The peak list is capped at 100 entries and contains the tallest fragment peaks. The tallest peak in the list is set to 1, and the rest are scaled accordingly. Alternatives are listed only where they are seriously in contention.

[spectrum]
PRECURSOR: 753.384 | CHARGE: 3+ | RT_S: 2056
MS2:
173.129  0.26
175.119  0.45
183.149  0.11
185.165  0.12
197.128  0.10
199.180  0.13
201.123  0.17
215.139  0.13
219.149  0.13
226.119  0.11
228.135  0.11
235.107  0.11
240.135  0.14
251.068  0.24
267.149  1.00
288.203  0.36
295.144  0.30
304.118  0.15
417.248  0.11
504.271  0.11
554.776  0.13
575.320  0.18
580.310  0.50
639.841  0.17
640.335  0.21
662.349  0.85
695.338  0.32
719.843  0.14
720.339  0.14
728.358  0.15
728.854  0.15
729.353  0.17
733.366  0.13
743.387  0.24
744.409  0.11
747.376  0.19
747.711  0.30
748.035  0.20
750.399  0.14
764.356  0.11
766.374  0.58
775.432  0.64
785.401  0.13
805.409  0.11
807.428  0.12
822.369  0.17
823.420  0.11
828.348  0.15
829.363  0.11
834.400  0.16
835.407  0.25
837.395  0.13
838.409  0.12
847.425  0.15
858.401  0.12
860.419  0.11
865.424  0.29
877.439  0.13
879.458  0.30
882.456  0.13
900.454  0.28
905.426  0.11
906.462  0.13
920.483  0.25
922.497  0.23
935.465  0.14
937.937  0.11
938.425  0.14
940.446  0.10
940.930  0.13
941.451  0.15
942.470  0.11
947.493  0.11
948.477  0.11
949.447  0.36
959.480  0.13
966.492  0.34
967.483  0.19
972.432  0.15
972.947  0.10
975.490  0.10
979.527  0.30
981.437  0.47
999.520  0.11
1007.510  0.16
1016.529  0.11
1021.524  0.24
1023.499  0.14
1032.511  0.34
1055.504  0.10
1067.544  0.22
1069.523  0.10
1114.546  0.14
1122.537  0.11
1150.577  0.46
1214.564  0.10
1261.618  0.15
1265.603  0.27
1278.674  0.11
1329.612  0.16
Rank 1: EAFRVFDKDGNGFISASELR
Posterior probability: 90%
PTMs: none; Formula: C100H152N28O32; Explained intensity: 28%; Backbone bonds with an ion: 13 of 19; Residues the ladder does not order: E1-F6, G10-N11
Ions assigned:
y6	662.349
y7	775.432
y11	1150.577
y1	175.119
y2	288.203
y9	979.527
p-NH3³⁺	747.711
b7	865.424
y12	1265.603
y8	922.497
p-H2O³⁺	747.376
y5	575.320
b11-H2O	1261.618
b7-H2O	847.425
b6	750.399
b6-NH3	733.366
b9²⁺	554.776
y3	417.248
y17-NH3²⁺	947.493
y4	504.271
b8-H2O	975.490

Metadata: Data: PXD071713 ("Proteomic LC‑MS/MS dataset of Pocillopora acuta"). organism=Pocillopora acuta. Experimental condition: material: whole larvae (pool of 10); time: planula larva. For digestion, trypsin was used. Mass spectrometer Q Exactive HF, fragmentation HCD.